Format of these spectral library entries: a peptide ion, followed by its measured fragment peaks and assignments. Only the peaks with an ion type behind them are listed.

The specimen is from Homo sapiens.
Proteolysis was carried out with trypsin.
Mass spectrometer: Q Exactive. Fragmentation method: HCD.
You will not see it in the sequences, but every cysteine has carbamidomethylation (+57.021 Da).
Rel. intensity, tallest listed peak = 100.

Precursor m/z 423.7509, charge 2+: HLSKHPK
101.108   3% = imm. K
110.071   100% = imm. H
129.102   31% = y1-18
130.086   6% = y1-17
147.113   20% = y1
216.134   6% = internal-SK
223.155   51% = a2
226.155   25% = y2-18
235.119   6% = internal-HP
244.165   81% = y2
251.150   59% = b2
293.166   9% = b5-18^2+
335.182   20% = internal-SKH-18
338.182   6% = b3
350.697   7% = b6^2+
353.193   12% = internal-SKH
363.213   5% = y3-18
381.224   13% = y3
414.745   11% = parent-18^2+
448.266   25% = b4-18
466.277   19% = b4
575.338   7% = a5
578.339   3% = y5-18
585.324   57% = b5-18
596.350   36% = y5
603.335   5% = b5
691.423   3% = y6-18
709.434   30% = y6
Conf.: 99%

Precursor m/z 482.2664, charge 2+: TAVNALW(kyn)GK
129.102   7% = y1-18
143.118   9% = internal-AV-28
145.097   100% = a2
147.112   4% = y1
171.112   4% = internal-AV
173.092   87% = b2
185.128   5% = internal-AL
186.087   8% = internal-NA
186.123   5% = y2-18
204.134   19% = y2
214.118   14% = internal-VN
254.149   4% = y4^2+
272.159   6% = b3
285.155   19% = internal-AVN
299.171   11% = internal-NAL
304.165   6% = internal-LW(kyn)
376.197   9% = y3-18
394.208   40% = y3
507.292   27% = y4
578.328   36% = y5
675.344   15% = y6-17
692.370   82% = y6
774.412   5% = y7-17
791.439   67% = y7
862.476   10% = y8
Conf.: 90%